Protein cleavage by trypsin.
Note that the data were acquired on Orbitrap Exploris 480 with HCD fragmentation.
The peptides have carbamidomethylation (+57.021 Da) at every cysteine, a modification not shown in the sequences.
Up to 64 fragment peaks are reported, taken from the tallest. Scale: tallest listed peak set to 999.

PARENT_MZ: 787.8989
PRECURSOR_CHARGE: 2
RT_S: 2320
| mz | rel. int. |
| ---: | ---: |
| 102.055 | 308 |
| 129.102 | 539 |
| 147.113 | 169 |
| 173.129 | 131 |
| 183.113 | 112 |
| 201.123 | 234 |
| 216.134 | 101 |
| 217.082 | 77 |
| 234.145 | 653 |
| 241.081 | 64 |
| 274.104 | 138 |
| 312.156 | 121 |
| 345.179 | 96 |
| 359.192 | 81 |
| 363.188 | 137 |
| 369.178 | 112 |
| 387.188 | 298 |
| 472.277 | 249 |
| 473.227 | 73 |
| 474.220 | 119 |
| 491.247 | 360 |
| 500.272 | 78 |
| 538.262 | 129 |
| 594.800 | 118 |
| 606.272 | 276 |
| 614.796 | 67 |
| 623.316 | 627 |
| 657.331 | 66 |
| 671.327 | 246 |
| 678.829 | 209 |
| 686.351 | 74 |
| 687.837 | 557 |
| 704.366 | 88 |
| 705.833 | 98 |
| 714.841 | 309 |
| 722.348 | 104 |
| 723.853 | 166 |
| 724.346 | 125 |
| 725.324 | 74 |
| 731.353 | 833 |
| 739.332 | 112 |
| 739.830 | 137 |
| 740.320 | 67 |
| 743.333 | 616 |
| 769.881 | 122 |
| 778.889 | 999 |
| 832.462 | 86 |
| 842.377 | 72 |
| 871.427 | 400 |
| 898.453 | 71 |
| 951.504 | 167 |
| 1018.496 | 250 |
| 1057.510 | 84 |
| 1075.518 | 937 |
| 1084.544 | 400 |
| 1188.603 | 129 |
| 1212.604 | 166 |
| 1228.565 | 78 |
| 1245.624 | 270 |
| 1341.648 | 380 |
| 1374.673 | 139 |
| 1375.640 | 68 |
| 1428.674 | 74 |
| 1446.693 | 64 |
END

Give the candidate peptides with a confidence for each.
LSEGLGFKHDQESK (high)

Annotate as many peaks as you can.
102.055 -> imm E; 129.102 -> y1-H2O; 147.113 -> y1; 173.129 -> a2; 183.113 -> b2-H2O; 201.123 -> b2; 216.134 -> y2-H2O; 217.082 -> int. SE; 234.145 -> y2; 274.104 -> int. SEG; 312.156 -> b3-H2O; 345.179 -> y3-H2O; 359.192 -> a4; 363.188 -> y3; 369.178 -> b4-H2O; 387.188 -> b4; 472.277 -> a5; 474.220 -> y4-NH3; 491.247 -> y4; 500.272 -> b5; 538.262 -> y9^2; 594.800 -> y10^2; 606.272 -> y5; 623.316 -> y11^2; 671.327 -> b12^2; 678.829 -> y12-H2O^2; 686.351 -> b7-H2O; 687.837 -> y12^2; 704.366 -> b7; 705.833 -> b13-H2O^2; 714.841 -> b13^2; 722.348 -> y13-H2O^2; 725.324 -> y6-H2O; 731.353 -> y13^2; 743.333 -> y6; 778.889 -> p-H2O^2; 832.462 -> b8; 871.427 -> y7; 951.504 -> b9-H2O; 1018.496 -> y8; 1057.510 -> y9-H2O; 1075.518 -> y9; 1084.544 -> b10; 1188.603 -> y10; 1212.604 -> b11; 1245.624 -> y11; 1341.648 -> b12; 1374.673 -> y12; 1428.674 -> b13

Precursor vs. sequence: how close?
Calculated m/z: 787.8941; error: +6.1 ppm.